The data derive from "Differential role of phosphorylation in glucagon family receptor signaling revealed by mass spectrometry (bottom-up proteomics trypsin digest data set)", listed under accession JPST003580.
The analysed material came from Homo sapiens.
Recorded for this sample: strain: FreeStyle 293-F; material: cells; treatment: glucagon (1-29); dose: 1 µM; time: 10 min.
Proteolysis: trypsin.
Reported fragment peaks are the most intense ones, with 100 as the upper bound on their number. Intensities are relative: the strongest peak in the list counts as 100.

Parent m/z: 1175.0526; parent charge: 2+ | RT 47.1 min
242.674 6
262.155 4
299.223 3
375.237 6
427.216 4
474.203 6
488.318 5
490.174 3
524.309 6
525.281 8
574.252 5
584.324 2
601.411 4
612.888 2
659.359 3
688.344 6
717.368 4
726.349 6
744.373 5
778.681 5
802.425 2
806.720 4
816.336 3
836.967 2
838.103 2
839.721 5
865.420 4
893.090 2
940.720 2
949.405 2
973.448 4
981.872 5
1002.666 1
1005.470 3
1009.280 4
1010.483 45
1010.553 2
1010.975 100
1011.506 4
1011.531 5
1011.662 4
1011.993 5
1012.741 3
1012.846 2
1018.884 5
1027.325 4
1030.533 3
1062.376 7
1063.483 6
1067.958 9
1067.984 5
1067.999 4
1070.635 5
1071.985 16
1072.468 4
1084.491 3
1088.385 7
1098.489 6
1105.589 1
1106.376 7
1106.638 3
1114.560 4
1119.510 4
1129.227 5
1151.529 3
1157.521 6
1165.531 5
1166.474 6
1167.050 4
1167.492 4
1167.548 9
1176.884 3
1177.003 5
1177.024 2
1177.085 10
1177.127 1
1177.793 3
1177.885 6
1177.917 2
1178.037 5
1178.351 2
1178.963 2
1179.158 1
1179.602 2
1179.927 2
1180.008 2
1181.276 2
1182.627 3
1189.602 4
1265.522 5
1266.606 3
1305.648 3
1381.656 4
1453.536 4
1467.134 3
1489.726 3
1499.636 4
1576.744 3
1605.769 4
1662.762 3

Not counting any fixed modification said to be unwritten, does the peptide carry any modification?
Yes. On the peptide: carbamidomethylation on C11.

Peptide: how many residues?
21 amino acid residues.

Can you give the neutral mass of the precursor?
The expression (m/z − 1.00728) × 2 evaluates to 2348.091 Da.

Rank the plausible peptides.
TIDPPYGPENC[Carbamidomethyl]SSSNEIILSR - 99%

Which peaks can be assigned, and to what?
y2 262.155
y3 375.237
y4 488.318
y5 601.411
y10 1105.589
y14 1605.769
y15 1662.762
y18^2 1010.483
y19^2 1067.984
b4 427.216
b10 1084.491
b7-H2O 726.349